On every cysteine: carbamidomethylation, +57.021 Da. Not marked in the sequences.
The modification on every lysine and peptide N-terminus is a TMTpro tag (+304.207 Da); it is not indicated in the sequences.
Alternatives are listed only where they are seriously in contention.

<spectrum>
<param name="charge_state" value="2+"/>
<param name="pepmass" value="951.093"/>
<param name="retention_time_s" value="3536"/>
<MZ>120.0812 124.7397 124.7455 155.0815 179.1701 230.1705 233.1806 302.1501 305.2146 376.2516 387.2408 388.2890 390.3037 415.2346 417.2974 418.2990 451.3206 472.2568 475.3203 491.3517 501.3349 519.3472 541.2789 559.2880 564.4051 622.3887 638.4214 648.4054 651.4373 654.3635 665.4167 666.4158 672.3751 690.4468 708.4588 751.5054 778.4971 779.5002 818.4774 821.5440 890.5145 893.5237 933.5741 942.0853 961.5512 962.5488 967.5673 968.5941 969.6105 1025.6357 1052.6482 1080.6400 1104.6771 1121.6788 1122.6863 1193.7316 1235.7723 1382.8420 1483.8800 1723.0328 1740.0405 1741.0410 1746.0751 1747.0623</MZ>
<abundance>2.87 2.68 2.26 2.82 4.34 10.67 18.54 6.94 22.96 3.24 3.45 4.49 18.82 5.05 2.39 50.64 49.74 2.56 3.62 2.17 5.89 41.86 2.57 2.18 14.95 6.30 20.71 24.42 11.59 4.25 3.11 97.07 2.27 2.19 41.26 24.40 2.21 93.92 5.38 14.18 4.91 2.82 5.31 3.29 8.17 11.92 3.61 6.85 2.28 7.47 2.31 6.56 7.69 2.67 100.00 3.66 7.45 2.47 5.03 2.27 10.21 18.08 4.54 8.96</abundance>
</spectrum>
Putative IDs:
* LTFIPGFIGSLK, probability 99%
Cleavages seen: 11 of 11 | Protein match: Erbin (ERBIN, Q96RT1) | Position in protein: 219-230 | Measured neutral mass: 1900.171 Da | Order taken from the database: none
Fragment annotation: {"y8": 1122.69, "b3": 666.42, "b4": 779.50, "b1": 418.30, "y1": 451.32, "b2": 519.35, "y4": 708.46, "b3-H2O": 648.41, "a4": 751.51, "whole tag": 305.21, "a3": 638.42, "a1": 390.30, "y2": 564.41, "y5": 821.54, "y3": 651.44, "y8-H2O": 1104.68, "y7": 1025.64, "y9": 1235.77, "int. PGF": 302.15, "b7": 1080.64, "b2-H2O": 501.33, "b6": 933.57, "int. FIPG": 415.23, "y11": 1483.88, "b8": 1193.73, "prec-H2O(2+)": 942.09, "immonium F": 120.08, "int. PG": 155.08, "int. PGFIG": 472.26, "y10": 1382.84, "a7": 1052.65, "y4-H2O": 690.45, "int. PGFIGS": 559.29, "a2": 491.35}

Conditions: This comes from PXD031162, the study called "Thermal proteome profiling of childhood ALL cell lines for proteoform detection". Organism of origin: Homo sapiens. Thermal proteome profiling of 20 childhood B cell precursor acute lymphoblastic leukemia cell lines was used to detect functional proteoform groups from peptide melting curves and to link proteoform thermal stability to drug sensitivity. Each TMTpro 16-plex set combines eight heating temperatures (41–63 °C) of two cell lines and was deeply fractionated by HiRIEF before LC-MS/MS. The protease used was trypsin. MS2 spectra: HCD, acquired on Q Exactive HF.